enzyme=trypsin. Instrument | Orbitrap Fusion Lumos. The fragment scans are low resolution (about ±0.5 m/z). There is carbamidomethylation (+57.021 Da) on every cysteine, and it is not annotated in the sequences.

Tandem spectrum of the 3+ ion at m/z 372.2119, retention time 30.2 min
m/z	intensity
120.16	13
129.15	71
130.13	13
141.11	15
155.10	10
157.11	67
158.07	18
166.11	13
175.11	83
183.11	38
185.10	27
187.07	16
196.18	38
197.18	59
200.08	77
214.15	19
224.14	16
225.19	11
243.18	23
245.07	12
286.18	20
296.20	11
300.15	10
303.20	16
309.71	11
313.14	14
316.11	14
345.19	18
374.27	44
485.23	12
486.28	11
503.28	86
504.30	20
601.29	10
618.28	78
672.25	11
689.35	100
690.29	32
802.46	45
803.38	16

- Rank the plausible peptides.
  LAQLADEAKR, 0.99

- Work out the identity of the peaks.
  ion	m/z
a2 or y1-H2O	157.11
y1	175.11
b2	185.10
y2-NH3	286.18
b3-NH3	296.20
y2	303.20
y5++	309.71
b3	313.14
y6++	345.19
y3	374.27
y4-H2O	485.23
y4	503.28
y4 isotope	504.30
y5-NH3	601.29
y5	618.28
y6	689.35
y6 isotope	690.29
y7	802.46
y7 isotope	803.38

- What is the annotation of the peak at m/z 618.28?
  The signal at m/z 618.28 is annotated y5: the last 5 residues (DEAKR), charge 1+.

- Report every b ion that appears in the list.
  b2 and b3.

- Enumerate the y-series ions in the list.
  y1, y2, y3, y4, y5, y6 and y7.

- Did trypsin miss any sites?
  missed=1; after K9.